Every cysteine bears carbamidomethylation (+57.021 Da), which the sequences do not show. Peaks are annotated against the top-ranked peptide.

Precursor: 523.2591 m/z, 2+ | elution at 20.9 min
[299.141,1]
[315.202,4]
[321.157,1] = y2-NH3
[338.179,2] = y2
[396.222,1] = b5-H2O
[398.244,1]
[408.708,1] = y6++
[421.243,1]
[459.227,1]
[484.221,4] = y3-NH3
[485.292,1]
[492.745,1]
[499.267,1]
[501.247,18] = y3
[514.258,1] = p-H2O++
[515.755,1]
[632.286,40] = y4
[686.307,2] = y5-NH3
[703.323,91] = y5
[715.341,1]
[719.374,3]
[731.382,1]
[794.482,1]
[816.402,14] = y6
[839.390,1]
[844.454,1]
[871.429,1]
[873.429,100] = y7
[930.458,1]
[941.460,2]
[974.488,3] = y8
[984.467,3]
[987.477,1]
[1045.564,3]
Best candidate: ATGLAMYYR (0.99)
PTMs: none
Chemical formula: C47H72N12O13S
Residues whose order the peaks leave open: Y8-R9

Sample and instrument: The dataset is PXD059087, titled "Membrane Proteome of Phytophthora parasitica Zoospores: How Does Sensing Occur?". The sample originates from Phytophthora nicotianae. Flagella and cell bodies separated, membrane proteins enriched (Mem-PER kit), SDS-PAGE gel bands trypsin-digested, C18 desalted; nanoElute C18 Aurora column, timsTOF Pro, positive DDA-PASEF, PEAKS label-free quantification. Sample details: material: zoospore cell body membrane fraction; time: zoospore stage; medium: V8 liquid medium, then 2% water agar for 7 days, zoospores released in water; extract: membrane-enriched (Mem-PER), SDS-PAGE gel band in-gel tryptic digest. Protease: trypsin. The data come from timsTOF Pro.